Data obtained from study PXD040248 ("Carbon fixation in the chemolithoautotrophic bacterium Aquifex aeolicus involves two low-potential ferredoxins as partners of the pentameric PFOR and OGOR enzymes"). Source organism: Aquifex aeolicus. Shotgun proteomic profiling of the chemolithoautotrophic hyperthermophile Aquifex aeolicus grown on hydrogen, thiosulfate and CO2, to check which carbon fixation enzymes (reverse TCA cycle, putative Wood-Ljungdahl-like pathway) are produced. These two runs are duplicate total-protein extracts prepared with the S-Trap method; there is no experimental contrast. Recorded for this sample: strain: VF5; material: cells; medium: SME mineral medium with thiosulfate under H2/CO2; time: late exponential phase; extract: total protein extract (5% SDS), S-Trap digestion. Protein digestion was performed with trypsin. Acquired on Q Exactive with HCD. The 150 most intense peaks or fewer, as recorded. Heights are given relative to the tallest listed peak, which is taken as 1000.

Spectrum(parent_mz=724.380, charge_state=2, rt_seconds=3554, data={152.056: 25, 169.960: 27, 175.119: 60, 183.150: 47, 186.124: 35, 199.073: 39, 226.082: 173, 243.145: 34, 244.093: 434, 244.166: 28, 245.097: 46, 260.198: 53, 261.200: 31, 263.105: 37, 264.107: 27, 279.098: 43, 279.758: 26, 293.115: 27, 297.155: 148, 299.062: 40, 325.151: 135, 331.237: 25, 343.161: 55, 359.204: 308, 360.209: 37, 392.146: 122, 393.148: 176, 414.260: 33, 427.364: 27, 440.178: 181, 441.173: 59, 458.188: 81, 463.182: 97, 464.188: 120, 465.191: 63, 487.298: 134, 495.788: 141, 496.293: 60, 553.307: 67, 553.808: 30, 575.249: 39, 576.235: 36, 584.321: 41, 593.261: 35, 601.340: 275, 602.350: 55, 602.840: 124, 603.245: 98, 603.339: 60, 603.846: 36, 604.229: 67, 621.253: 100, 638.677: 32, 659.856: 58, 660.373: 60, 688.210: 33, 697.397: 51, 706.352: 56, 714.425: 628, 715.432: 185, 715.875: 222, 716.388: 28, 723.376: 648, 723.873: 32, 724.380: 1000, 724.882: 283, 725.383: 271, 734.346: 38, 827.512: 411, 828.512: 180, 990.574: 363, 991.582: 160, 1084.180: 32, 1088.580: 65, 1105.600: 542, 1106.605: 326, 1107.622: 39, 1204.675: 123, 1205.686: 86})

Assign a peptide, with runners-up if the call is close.
ENVDYIINKPSR
Confidence: 99%

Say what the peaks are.
175.12 = y1 | 226.08 = b2-H2O | 243.15 = int. NK | 244.09 = b2 | 245.10 = b2 M+1 | 279.10 = int. DY | 325.15 = b3-H2O | 343.16 = b3 | 359.20 = y3 | 360.21 = y3 M+1 | 414.26 = y7++ | 440.18 = b4-H2O | 458.19 = b4 | 487.30 = y4 | 495.79 = y8++ | 496.29 = y8++ M+1 | 553.31 = y9++ | 553.81 = y9++ M+1 | 584.32 = y5-NH3 | 593.26 = a5 | 601.34 = y5 | 602.35 = y5 M+1 | 602.84 = y10++ | 603.25 = b5-H2O | 603.34 = y10++ M+1 | 603.85 = y10++ M+2 | 604.23 = b5-NH3 | 621.25 = b5 | 659.86 = y11++ | 697.40 = y6-NH3 | 714.43 = y6 | 715.43 = y6 M+1 | 715.88 = parent-NH3++ | 724.38 = parent++ | 724.88 = parent++ M+1 | 725.38 = parent++ M+2 | 734.35 = b6 | 827.51 = y7 | 828.51 = y7 M+1 | 990.57 = y8 | 991.58 = y8 M+1 | 1088.58 = y9-NH3 | 1105.60 = y9 | 1106.61 = y9 M+1 | 1204.68 = y10 | 1205.69 = y10 M+1

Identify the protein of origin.
Probable inorganic carbon transporter subunit DabA (dabA, O67026), residues 565 to 576.

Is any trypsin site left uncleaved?
No.